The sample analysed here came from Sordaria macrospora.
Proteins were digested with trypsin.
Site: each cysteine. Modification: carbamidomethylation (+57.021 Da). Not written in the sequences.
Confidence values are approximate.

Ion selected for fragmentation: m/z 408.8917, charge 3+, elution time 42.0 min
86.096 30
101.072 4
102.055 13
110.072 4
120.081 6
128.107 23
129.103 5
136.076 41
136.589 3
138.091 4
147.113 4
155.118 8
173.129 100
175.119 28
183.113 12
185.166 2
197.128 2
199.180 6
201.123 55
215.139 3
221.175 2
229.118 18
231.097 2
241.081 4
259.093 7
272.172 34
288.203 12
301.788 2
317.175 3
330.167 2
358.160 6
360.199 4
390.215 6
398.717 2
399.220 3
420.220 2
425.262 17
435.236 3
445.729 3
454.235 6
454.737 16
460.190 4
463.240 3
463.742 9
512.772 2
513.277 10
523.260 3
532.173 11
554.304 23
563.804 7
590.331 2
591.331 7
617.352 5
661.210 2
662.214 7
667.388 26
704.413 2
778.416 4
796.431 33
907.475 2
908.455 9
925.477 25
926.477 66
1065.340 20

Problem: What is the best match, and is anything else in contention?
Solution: VTVEELEHLR
ID confidence: 99%

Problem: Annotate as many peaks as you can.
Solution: 173.129 (a2) | 201.123 (b2) | 796.431 (y6) | 86.096 (Imm-L/I) | 175.119 (y1) | 667.388 (y5) | 925.477 (y7) | 554.304 (y4) | 229.118 (int VE) | 425.262 (y3) | 102.055 (Imm-E) | 183.113 (b2-18) | 288.203 (y2) | 908.455 (y7-17) | 259.093 (int EE) | 454.235 (y7-18^2) | 358.160 (int VEE) | 110.072 (Imm-H) | 778.416 (y6-18) | 241.081 (int EE-18) | 463.240 (y7^2) | 231.097 (int EE-28) | 398.717 (y6^2) | 512.772 (y8^2) | 330.167 (int TVE)